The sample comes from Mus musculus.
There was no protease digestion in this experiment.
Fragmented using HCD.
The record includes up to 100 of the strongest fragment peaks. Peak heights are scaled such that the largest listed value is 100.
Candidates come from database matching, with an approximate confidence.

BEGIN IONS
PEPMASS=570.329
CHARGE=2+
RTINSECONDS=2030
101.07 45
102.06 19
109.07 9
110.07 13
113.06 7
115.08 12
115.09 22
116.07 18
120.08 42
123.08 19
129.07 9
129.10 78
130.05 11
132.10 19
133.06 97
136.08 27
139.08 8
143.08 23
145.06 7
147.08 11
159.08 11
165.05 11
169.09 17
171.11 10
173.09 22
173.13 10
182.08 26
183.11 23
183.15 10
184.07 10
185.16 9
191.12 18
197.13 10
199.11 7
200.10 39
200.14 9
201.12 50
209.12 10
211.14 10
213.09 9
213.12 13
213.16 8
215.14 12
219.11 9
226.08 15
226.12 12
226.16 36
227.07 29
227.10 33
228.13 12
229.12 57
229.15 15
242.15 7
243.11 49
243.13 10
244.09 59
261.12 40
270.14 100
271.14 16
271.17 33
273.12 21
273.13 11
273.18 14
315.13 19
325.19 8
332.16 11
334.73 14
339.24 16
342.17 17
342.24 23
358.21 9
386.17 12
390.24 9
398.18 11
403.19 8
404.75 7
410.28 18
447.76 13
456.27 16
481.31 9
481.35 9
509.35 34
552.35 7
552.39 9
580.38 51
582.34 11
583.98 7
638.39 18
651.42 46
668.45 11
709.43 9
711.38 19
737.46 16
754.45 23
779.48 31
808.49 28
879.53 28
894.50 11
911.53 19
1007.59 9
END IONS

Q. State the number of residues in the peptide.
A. 11 residues.

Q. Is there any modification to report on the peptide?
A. The answer is no.

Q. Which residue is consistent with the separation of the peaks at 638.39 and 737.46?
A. The difference is 99.07, which corresponds to valine (V), residue mass 99.07.

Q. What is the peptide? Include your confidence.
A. LDPKIAVAAQN
Match confidence: confident

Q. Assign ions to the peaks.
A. 101.07 (imm(Q)) | 133.06 (y1) | 201.12 (a2) | 229.12 (b2) | 242.15 (int(AVA)) | 243.11 (y2-H2O) | 244.09 (y2-NH3) | 261.12 (y2) | 271.14 (int(AAQ)) | 315.13 (y3-NH3) | 332.16 (y3) | 339.24 (int(PKI)) | 386.17 (y4-NH3) | 403.19 (y4) | 404.75 (b8²⁺) | 410.28 (int(PKIA)) | 447.76 (y9-NH3²⁺) | 456.27 (y9²⁺) | 509.35 (int(PKIAV)) | 580.38 (int(PKIAVA)) | 638.39 (b6) | 737.46 (b7) | 808.49 (b8) | 879.53 (b9) | 894.50 (y9-NH3) | 911.53 (y9) | 1007.59 (b10)

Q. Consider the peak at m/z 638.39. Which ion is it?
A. The peak at m/z 638.39 comes from b6, that is, the first 6 residues (LDPKIA), charge 1+.

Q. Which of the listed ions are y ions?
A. y1, y2, y3, y4 and y9.

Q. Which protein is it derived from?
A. Triosephosphate isomerase (Tpi1, P17751), residues 56 to 66.